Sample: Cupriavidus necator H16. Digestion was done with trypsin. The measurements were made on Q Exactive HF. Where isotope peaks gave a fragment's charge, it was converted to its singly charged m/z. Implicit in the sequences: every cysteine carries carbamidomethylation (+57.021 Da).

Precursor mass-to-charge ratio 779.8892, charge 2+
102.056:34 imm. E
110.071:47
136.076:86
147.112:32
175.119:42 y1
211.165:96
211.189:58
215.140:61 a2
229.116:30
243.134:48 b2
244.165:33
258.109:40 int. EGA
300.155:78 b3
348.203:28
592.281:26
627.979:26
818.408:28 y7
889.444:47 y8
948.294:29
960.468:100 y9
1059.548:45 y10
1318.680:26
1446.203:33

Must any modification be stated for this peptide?
None.

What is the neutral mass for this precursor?
Mass (neutral) 1557.764 Da, computed as (m/z − 1.00728) × 2.

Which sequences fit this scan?
- IEGAEVAASLEDAQR, 99%

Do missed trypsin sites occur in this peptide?
None present.